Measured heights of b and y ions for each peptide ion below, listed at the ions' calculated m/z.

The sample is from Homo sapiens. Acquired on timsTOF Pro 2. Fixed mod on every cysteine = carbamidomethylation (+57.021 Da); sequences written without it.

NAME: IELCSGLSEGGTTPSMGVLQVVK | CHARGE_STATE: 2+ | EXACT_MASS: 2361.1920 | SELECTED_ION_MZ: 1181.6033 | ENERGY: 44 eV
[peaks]
586.392   27.9 [y5]
873.523   27.9 [y8]
960.555   29.1 [y9]
989.461   57.0 [b9]
1057.607   13.9 [y10]
1305.599   38.0 [b13]
1316.724   67.1 [y13]
1373.746   36.7 [y14]
1489.684   35.4 [b15]
1589.820   100.0 [y16]

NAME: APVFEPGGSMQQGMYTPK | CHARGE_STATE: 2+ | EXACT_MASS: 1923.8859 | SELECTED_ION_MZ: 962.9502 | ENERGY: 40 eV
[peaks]
268.166   100.0 [b3]
415.234   35.6 [b4]
508.277   57.7 [y4]
544.277   48.1 [b5]
639.317   44.2 [y5]
641.329   50.0 [b6]
698.351   74.0 [b7]
824.397   19.2 [y7]
952.456   42.3 [y8]
1381.624   33.6 [y13]
1510.667   10.6 [y14]

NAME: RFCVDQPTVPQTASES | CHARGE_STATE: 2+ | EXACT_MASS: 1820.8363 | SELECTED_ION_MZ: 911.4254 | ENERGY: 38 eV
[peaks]
393.162   73.3 [y4]
563.276   60.0 [b4]
678.303   51.4 [b5]
719.321   64.7 [y7]
806.361   66.7 [b6]
903.414   48.6 [b7]
1103.530   100.0 [b9]

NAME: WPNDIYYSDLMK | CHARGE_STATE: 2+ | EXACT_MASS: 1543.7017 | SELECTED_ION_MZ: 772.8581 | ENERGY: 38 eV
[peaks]
278.153   84.7 [y2]
284.139   65.9 [b2]
391.237   91.7 [y3]
506.264   100.0 [y4]
593.296   56.5 [y5]
626.293   83.5 [b5]
756.360   82.4 [y6]
789.357   31.8 [b6]
919.423   81.2 [y7]
1032.507   87.1 [y8]
1147.534   54.1 [y9]
1154.479   51.8 [b9]
1261.577   56.5 [y10]
1358.630   24.7 [y11]

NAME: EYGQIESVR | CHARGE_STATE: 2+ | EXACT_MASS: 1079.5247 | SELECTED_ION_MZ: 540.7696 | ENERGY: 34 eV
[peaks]
274.187   52.1 [y2]
293.113   47.5 [b2]
350.135   28.6 [b3]
361.219   37.3 [y3]
490.262   100.0 [y4]
603.346   95.4 [y5]
731.405   35.9 [y6]
788.426   86.6 [y7]
951.489   31.8 [y8]

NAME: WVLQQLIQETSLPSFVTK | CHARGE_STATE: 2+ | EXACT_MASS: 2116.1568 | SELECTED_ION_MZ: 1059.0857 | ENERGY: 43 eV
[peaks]
248.160   75.0 [y2]
286.155   88.1 [b2]
678.382   81.0 [y6]
768.440   59.5 [b6]
791.466   100.0 [y7]
878.498   29.8 [y8]
979.546   76.2 [y9]
1108.589   57.1 [y10]
1138.625   47.6 [b9]
1349.731   40.5 [y12]
1590.874   45.2 [y14]

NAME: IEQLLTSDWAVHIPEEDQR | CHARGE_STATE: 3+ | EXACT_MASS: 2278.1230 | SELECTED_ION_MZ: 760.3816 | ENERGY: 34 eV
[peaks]
243.134   38.8 [b2]
303.178   62.3 [y2]
371.193   100.0 [b3]
484.277   30.6 [b4]
512.246   65.0 [y8^2]
561.781   53.6 [y9^2]
597.361   57.4 [b5]
676.290   34.4 [y5]
690.339   48.6 [y11^2]
698.408   49.7 [b6]
773.342   85.8 [y6]
791.368   62.8 [y13^2]
841.892   83.6 [y14^2]
886.427   24.6 [y7]
898.434   41.0 [y15^2]
900.467   31.7 [b8]
954.976   60.1 [y16^2]
1019.005   33.9 [y17^2]
1023.485   22.4 [y8]
1083.527   42.6 [y18^2]
1157.584   9.8 [b10]